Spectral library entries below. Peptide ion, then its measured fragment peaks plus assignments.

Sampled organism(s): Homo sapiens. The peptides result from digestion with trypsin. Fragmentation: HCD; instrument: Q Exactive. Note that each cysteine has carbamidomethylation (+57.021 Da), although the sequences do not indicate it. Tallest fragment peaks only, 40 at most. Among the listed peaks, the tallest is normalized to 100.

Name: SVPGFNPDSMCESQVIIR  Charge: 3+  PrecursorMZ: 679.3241
[102.055, 17] <Imm-E>
[104.053, 29] <Imm-M>
[110.071, 19]
[120.081, 36] <Imm-F>
[127.087, 29] <int(PG-CO)>
[133.043, 32] <Imm-C(cam)>
[136.076, 16]
[137.116, 33]
[155.081, 43] <int(PG)>
[159.113, 100] <a2>
[175.119, 68] <y1>
[185.127, 12]
[187.107, 22] <b2>
[198.088, 11] <int(SQ-H2O)>
[213.087, 12] <int(PD)>
[216.098, 11] <int(SQ)>
[249.159, 13]
[288.203, 27] <y2>
[290.080, 13] <int(CE)>
[300.119, 11] <int(PDS)>
[302.149, 15] <int(PGF)>
[401.286, 42] <y3>
[415.163, 19]
[416.194, 54] <int(PGFN)>
[500.354, 43] <y4>
[608.025, 17]
[608.356, 27]
[628.270, 17] <int(PGFNPD)>
[628.414, 20] <y5>
[715.304, 14]
[715.444, 51] <y6>
[716.314, 18]
[778.454, 13]
[829.415, 15]
[844.487, 39] <y7>
[849.491, 17]
[863.007, 40]
[1004.518, 36] <y8>
[1086.644, 14]
[1434.673, 11] <y12>
Chance of being right: 99%

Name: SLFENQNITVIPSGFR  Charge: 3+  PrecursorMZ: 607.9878
[101.071, 5] <Imm-Q>
[102.055, 6] <Imm-E>
[120.081, 45] <Imm-F>
[136.075, 6]
[137.116, 7]
[143.118, 15]
[155.127, 7]
[171.112, 9]
[173.128, 73] <a2>
[175.071, 8]
[175.118, 12] <y1>
[199.180, 13]
[201.123, 33] <b2>
[203.066, 17]
[213.087, 10]
[233.164, 12] <int(LF-CO)>
[242.158, 12]
[243.108, 9] <int(NQ)>
[261.159, 17] <int(LF)>
[270.144, 10]
[277.117, 6] <int(FE)>
[282.149, 19] <y5++>
[298.138, 58]
[313.194, 14]
[316.149, 29]
[348.191, 5] <b3>
[361.184, 5]
[428.222, 19]
[429.230, 5]
[466.239, 15] <y4>
[527.290, 18]
[546.267, 14] <y5-NH3>
[563.291, 100] <y5>
[640.376, 19]
[676.374, 19] <y6>
[775.442, 18] <y7>
[787.440, 59]
[833.370, 6] <b7>
[876.490, 27] <y8>
[900.524, 20]
Chance of being right: 99%

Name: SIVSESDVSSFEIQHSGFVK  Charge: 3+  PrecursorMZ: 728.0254
[101.071, 6] <Imm-Q>
[102.055, 5] <Imm-E>
[120.081, 15] <Imm-F>
[127.086, 11]
[128.107, 5]
[129.102, 10] <y1-H2O>
[130.086, 5] <y1-NH3>
[136.075, 6]
[137.116, 5]
[143.117, 5]
[147.112, 7] <y1>
[159.112, 6] <int(VS-CO)>
[169.097, 4] <int(VS-H2O)>
[173.128, 100] <a2>
[185.127, 5]
[187.107, 12] <int(VS)>
[189.086, 5] <int(SE-CO)>
[201.123, 44] <b2>
[217.081, 11] <int(SE)>
[223.107, 10]
[228.134, 4]
[251.102, 4]
[300.191, 5] <b3>
[302.133, 4] <int(SDV)>
[401.129, 5]
[419.139, 9] <int(SESD)>
[500.197, 6]
[518.205, 5]
[537.302, 7] <y5>
[555.278, 5]
[627.372, 4]
[674.359, 10] <y6>
[683.340, 4] <y12++>
[785.393, 5] <y7-NH3>
[802.414, 6] <y7>
[915.500, 6] <y8>
[1044.542, 7] <y9>
[1191.607, 6] <y10>
[1278.642, 7] <y11>
[1365.676, 13] <y12>
Chance of being right: 99%